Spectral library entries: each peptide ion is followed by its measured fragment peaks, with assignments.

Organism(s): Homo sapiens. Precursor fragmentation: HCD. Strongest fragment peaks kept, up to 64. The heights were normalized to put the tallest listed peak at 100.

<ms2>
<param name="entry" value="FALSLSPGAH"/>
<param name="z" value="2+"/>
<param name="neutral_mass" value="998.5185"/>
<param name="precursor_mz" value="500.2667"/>
<peak_mz>110.072 120.081 131.118 156.077 157.134 171.113 173.129 175.119 185.128 191.118 201.123 219.113 226.118 227.114 242.114 242.150 254.151 272.159 284.136 287.175 296.197 313.150 330.181 332.196 363.178 367.232 381.188 401.217 419.230 426.235 450.210 468.220 474.267 495.256 513.267 563.295 581.306 608.340 629.378 650.331 658.390 668.337 678.317 757.452 763.409 781.418 852.459 886.483</peak_mz>
<rel>8 75 1 38 4 1 8 1 1 54 11 65 4 9 2 3 1 3 7 4 2 5 4 5 5 1 100 6 4 1 3 35 1 4 2 4 14 1 6 5 3 41 2 5 4 26 6 1</rel>
<ion>"H immonium" "F immonium" "" "y1" "internal-AL-CO" "" "internal-LS-CO" "" "internal-AL" "a2" "internal-LS" "b2" "internal-PGA" "y2" "internal-SPG" "" "internal-ALS-H2O" "internal-ALS" "y3" "" "" "internal-SPGA" "" "b3" "y4-H2O" "" "y4" "b4-H2O" "b4" "" "y5-H2O" "y5" "" "" "" "y6-H2O" "y6" "" "" "y7-H2O" "" "y7" "" "" "y8-H2O" "y8" "y9" ""</ion>
</ms2>
Conf.: very strong, 99%

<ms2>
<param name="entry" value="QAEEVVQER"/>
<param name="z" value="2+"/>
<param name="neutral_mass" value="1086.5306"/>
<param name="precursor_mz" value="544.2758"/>
<peak_mz>110.072 129.103 130.087 136.076 147.113 154.098 155.082 172.108 175.120 182.093 183.077 200.104 201.124 203.105 203.122 231.118 241.082 259.092 283.106 304.163 311.135 312.120 314.656 319.171 340.151 370.690 432.221 441.162 472.248 477.924 478.592 494.228 506.933 514.266 523.287 523.483 526.270 531.292 534.803 535.269 540.230 587.813 605.282 628.305 630.359 643.319 652.328 652.839 671.328 716.385 716.880 718.358 740.372 741.386 758.387 759.402 760.889 778.395 838.473 857.447 870.428 888.444 959.486 960.470</peak_mz>
<rel>3 20 3 5 4 9 12 9 15 12 11 4 3 3 21 14 14 13 3 10 4 11 3 3 4 16 29 17 3 7 3 3 4 8 9 3 3 57 4 100 8 3 4 14 37 15 9 9 4 4 5 3 10 5 14 30 3 8 3 10 4 41 14 4</rel>
<ion>"" "" "" "" "" "" "" "a2" "y1" "b2-H2O" "b2-NH3" "b2" "" "" "" "" "internal-EE-H2O" "internal-EE" "" "y2" "b3-H2O" "b3-NH3" "" "" "" "" "y3" "b4-NH3" "" "" "" "" "" "y4-NH3" "" "" "" "y4" "" "p-H2O++" "b5-NH3" "" "" "" "y5" "" "" "" "" "" "" "" "" "y6-H2O" "" "y6" "" "" "" "" "y7-H2O" "y7" "y8" ""</ion>
</ms2>
Conf.: very strong, 99%

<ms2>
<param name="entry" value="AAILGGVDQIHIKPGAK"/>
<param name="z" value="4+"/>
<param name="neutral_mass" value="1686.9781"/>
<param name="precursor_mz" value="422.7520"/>
<peak_mz>120.081 129.102 130.086 143.082 143.118 147.113 157.134 159.113 171.113 175.119 185.128 187.108 187.144 199.181 211.144 214.119 227.175 228.135 244.092 244.130 251.150 256.166 303.178 329.146 354.213 370.208 372.224 375.735 402.572 413.240 413.741 415.230 432.276 450.248 487.303 487.794 490.271 494.237 496.307 500.319 529.344 544.818 545.313 553.819 564.289 603.354 613.401 619.328 631.862 632.365 651.865 660.383 660.877 677.370 698.340 707.345 716.913 717.422 735.418 747.439 750.462 820.425 863.544 1106.633</peak_mz>
<rel>31 38 7 20 32 13 11 20 18 4 7 16 12 36 11 9 12 9 27 4 13 37 4 8 4 8 56 17 4 4 4 9 10 10 8 22 4 9 9 36 8 12 12 100 29 22 21 12 17 19 8 95 58 42 9 10 10 12 4 71 48 13 12 4</rel>
<ion>"" "y1-H2O" "y1-NH3" "b2" "internal-LG-CO" "y1" "internal-AI-CO" "" "internal-LG" "" "internal-AI" "" "" "internal-IL-CO" "" "internal-GGV" "internal-IL" "internal-LGG" "internal-DQ" "" "internal-IH" "b3" "" "internal-GGVD" "y4-H2O" "" "y4" "y7++" "y11+++" "" "" "" "y8++" "" "" "y9-NH3++" "" "internal-DQIH" "y9++" "y5" "" "y10-H2O++" "" "y10++" "" "y11++" "y6" "" "y12++" "y12++ M+1" "y13-NH3++" "" "" "" "" "" "y14++" "" "" "" "y7" "" "y8" "y10"</ion>
</ms2>
Conf.: very strong, 99%